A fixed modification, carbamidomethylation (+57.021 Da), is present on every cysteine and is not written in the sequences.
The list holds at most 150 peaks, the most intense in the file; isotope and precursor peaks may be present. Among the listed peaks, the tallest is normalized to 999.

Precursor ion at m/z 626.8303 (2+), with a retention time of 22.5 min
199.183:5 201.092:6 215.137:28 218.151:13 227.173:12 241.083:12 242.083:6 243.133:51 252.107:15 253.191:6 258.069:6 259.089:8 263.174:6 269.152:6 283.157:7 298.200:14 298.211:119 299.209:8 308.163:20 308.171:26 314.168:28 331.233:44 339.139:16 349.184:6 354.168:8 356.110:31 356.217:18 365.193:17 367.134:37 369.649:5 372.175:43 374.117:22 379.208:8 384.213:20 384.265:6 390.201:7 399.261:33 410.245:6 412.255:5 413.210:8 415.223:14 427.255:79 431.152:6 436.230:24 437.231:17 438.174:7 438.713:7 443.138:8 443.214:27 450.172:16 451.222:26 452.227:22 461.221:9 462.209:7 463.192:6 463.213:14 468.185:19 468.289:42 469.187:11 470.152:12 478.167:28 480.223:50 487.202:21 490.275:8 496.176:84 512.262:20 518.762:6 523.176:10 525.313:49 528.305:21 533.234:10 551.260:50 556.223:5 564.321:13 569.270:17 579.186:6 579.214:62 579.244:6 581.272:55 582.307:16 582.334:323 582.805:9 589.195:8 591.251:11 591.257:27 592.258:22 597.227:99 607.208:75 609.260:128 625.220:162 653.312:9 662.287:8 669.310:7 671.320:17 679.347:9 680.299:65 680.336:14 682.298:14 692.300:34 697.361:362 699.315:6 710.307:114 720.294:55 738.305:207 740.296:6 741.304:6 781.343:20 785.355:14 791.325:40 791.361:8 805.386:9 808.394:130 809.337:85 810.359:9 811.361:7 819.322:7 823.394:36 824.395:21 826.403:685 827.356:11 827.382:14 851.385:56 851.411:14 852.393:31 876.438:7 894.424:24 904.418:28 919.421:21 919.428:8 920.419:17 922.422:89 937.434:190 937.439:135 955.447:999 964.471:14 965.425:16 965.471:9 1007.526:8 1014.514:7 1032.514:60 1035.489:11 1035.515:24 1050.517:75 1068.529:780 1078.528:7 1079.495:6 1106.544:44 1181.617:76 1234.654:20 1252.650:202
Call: ALIEEN[+0.9840]GGHIAK (prob. 0.99)
Theoretical neutral mass: 1251.6459 Da
Share of listed intensity explained: 64%
Bonds covered: 11 of 11
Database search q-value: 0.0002
Source protein: Small ribosomal subunit protein bS6 (rpsF, B8GVN6)
Peak labels: 218.151 is y2, 331.233 is y3, 468.289 is y4, 525.313 is y5, 582.334 is y6, 697.361 is y7, 349.184 is y7++, 826.403 is y8, 955.447 is y9, 1068.529 is y10, 1181.617 is y11, 298.211 is b3, 427.255 is b4, 671.320 is b6, 785.355 is b8, 922.422 is b9, 1035.515 is b10, 1106.544 is b11, 283.157 is y6-NH3++, 680.336 is y7-NH3, 808.394 is y8-H2O, 937.439 is y9-H2O, 1050.517 is y10-H2O, 582.307 is y11-H2O++, 653.312 is b6-H2O, 904.418 is b9-H2O, 399.261 is a4, 894.424 is a9, 1252.650 is prec, 215.137 is internal IE-CO, 227.173 is internal LI, 243.133 is internal IE, 252.107 is internal GGH, 308.171 is internal GHI, 354.168 is internal IEE-H2O, 356.110 is internal EEN[+0.9840]-H2O, 356.217 is internal LIE, 365.193 is internal GGHI, 367.134 is internal N[+0.9840]GGH, 372.175 is internal IEE, 374.117 is internal EEN[+0.9840], 379.208 is internal GHIA, 487.202 is internal IEEN[+0.9840], 582.805 is y11-H2O++ iso1

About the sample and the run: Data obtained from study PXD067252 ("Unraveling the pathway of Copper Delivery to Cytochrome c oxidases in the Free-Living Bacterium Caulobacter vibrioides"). Sample species: Caulobacter vibrioides NA1000. Conditions of this sample: strain: NA1000; material: whole cells. The sample was digested using trypsin. Which instrument? timsTOF Pro.